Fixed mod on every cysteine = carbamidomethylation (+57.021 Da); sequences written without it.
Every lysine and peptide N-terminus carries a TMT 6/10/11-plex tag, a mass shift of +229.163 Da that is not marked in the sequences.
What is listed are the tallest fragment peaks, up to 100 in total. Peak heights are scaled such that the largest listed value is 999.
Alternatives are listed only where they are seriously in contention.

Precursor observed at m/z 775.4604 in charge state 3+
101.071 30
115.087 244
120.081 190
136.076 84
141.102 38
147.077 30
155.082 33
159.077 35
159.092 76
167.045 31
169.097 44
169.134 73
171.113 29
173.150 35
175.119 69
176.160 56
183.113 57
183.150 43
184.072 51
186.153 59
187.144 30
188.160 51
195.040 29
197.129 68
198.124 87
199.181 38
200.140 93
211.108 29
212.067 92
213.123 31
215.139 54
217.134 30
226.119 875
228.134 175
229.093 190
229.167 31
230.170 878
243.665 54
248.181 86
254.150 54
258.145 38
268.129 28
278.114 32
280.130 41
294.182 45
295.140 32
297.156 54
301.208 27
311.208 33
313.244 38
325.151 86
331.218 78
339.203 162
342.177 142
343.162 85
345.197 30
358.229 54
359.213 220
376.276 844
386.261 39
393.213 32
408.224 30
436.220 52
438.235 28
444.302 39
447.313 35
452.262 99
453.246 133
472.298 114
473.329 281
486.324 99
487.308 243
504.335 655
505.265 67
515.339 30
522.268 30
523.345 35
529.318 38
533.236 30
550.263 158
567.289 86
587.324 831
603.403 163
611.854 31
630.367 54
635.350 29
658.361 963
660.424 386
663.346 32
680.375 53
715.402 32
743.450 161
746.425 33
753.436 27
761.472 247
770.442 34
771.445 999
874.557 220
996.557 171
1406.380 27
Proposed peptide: EIDALPQINNIITGVQK (99%)
PTMs: only the fixed ones; Elemental formula: C98[13C]8H180N24[15N]2O31; Intensity explained: 73%; Backbone bonds with an ion: 12 of 16; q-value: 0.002; Residues whose order the peaks leave open: P6-Q7, I8-I11
Fragment ions:
immonium Q	101.071
int. TG	159.077
int. IT-CO	187.144
int. IT-H2O	197.129
int. PQ-CO	198.124
int. IN-CO	200.140
int. IT	215.139
int. PQ	226.119
int. IN	228.134
int. NN	229.093
cleaved tag	230.170
int. TGV	258.145
a1+	331.218
int. LPQ	339.203
int. INN	342.177
b1+	359.213
y1+	376.276
a2+	444.302
int. PQIN	453.246
b2+	472.298
y2-H2O+	486.324
y2-NH3+	487.308
y2+	504.335
int. PQINN	567.289
b3+	587.324
y3+	603.403
a4+	630.367
b4+	658.361
y4+	660.424
int. PQINNI	680.375
a5+	743.450
b5-H2O+	753.436
y5+	761.472
b5+	771.445
y6+	874.557
b7+	996.557

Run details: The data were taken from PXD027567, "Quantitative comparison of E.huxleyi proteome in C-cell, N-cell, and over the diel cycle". The sample originates from Emiliania huxleyi. Enzymatic digestion was performed using trypsin. Instrument: Q Exactive HF; fragmentation: HCD.